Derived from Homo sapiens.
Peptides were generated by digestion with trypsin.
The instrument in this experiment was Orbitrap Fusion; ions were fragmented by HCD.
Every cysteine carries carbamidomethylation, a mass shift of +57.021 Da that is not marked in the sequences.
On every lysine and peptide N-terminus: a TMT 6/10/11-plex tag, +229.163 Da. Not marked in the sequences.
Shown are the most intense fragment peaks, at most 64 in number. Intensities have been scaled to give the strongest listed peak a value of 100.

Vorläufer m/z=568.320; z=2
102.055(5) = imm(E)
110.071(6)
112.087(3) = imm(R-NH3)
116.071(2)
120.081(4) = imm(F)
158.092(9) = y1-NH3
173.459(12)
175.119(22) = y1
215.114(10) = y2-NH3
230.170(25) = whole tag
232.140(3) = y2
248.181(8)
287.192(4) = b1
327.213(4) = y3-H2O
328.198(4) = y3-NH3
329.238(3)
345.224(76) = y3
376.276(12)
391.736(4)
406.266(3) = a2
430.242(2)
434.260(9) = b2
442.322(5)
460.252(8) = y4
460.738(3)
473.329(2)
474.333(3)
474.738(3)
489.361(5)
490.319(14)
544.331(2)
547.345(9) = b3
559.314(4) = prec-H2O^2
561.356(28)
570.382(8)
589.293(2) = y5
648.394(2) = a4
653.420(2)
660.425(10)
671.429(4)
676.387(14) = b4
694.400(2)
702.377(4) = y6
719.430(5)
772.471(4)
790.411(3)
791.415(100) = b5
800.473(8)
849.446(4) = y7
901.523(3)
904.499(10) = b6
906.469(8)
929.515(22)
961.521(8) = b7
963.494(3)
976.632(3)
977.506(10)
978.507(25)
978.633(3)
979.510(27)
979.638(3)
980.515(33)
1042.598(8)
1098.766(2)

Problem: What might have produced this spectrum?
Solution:
1. GFLEDLGR: 99%

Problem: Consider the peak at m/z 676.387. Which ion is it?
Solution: The peak at m/z 676.387 comes from b4, that is, the first 4 residues (GFLE), charge 1+.